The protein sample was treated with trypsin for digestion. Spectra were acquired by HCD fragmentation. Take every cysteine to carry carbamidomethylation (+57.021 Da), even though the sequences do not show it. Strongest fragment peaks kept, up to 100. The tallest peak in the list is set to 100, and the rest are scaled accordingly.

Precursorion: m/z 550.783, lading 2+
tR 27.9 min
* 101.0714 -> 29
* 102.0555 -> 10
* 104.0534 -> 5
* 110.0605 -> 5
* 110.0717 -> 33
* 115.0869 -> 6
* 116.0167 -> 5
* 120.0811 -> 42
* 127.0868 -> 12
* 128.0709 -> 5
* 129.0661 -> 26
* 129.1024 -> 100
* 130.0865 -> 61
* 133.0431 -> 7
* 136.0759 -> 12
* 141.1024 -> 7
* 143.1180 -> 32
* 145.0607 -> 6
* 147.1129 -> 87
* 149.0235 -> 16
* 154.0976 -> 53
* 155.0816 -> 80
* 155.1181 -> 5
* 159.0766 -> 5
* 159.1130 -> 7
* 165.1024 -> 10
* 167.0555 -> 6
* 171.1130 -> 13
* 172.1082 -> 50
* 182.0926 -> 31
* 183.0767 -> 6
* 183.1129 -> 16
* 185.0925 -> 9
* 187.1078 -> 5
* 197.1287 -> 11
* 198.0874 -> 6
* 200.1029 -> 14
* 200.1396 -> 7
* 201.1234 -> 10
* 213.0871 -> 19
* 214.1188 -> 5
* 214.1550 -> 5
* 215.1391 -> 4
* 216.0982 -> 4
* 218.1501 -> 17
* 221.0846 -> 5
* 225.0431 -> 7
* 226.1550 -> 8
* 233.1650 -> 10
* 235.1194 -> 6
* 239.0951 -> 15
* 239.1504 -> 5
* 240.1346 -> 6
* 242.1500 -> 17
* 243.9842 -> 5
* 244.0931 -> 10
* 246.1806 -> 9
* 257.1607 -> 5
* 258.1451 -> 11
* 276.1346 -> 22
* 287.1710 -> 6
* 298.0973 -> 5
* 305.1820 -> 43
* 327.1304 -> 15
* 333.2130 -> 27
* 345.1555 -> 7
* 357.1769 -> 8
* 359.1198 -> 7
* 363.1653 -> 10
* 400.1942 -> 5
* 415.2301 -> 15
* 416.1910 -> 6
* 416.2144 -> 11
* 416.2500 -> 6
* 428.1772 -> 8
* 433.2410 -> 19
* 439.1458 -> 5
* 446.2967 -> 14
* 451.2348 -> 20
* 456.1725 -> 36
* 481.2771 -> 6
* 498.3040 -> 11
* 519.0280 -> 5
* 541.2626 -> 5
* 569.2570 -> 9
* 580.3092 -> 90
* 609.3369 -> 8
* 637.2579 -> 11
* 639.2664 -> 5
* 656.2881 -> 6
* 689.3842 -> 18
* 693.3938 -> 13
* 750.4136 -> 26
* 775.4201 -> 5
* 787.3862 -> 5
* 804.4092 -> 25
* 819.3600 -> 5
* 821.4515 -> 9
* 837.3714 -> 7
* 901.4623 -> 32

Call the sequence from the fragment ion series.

The precursor, m/z 550.783 with charge state 2+, has neutral mass 1099.551 Da.

y ions in order from the C-terminus, measured from water plus a proton (19.018):
y1 147.1129: +128.0951 = K
y2 246.1806: +99.0677 = V
y3 333.2130: +87.0324 = S
y4 446.2967: +113.0837 = L/I
y6 689.3842: +243.0875 = tentatively D + Q, or E + N, or G + W, order unknown
y7 804.4092: +115.0250 = D
y8 901.4623: +97.0531 = P
Subtract the last y ion from the whole peptide (MH+): 199.10 = tentatively A + Q, order unknown

These steps get as far as [gap 199.10]PD[gap 243.0875]LSVK, leaving the gaps open. L is written for L/I.

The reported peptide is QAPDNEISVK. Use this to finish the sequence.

Gap 199.10 -> QA (199.096)
Gap 243.0875 -> NE (243.086)
Peptide mass: 1099.551 Da (calculated).

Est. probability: 0.99
Assigned peaks: 101.0714: a1, 102.0555: imm(E), 129.1024: y1-H2O, 130.0865: y1-NH3, 147.1129: y1, 172.1082: a2, 182.0926: b2-H2O, 183.0767: b2-NH3, 200.1029: b2, 246.1806: y2, 327.1304: int PDN, 333.2130: y3, 357.1769: int NEI, 359.1198: int DNE, 446.2967: y4, 451.2348: y8++, 456.1725: int PDNE, 569.2570: int PDNEI, 637.2579: b6-H2O, 656.2881: int PDNEIS, 689.3842: y6, 787.3862: y7-NH3, 804.4092: y7, 837.3714: b8-H2O, 901.4623: y8